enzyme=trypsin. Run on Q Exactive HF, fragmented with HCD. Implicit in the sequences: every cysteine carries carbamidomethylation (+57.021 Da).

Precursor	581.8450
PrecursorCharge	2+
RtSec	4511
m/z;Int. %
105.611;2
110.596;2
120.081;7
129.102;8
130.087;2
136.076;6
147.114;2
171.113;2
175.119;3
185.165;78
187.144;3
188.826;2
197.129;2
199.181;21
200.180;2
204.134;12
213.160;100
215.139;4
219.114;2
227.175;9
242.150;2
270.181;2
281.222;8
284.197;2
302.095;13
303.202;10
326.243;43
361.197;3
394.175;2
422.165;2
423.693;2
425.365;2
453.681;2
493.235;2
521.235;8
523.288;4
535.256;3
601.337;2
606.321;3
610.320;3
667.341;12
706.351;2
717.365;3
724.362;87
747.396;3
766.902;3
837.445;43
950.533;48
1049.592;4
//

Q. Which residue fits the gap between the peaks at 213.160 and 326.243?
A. A residue mass of 113.084, that of leucine or isoleucine (L/I), matches the observed gap of 113.083.

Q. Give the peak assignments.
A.
- y1, 147.114
- y2, 204.134
- y3, 303.202
- y5, 523.288
- y6, 610.320
- y7, 667.341
- y8, 724.362
- y9, 837.445
- y10, 950.533
- y11, 1049.592
- b2, 213.160
- b3, 326.243
- y1-18, 129.102
- y1-17, 130.087
- y8-18, 706.351
- a2, 185.165
- LG internal, 171.113
- LL-28 internal, 199.181
- LL internal, 227.175
- LLG internal, 284.197
- imm(Y), 136.076

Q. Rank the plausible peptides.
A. IVLLGGSGYVGK (prob. 0.99)

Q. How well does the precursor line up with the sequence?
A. Expected m/z 581.8452; deviation -0.3 ppm.

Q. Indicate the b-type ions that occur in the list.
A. b2 and b3.

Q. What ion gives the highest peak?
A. m/z 213.160 corresponds to b2, i.e. the first 2 residues (IV), charge 1+.

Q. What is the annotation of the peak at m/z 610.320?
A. m/z 610.320 is assigned as y6, that is, the last 6 residues (SGYVGK), charge 1+.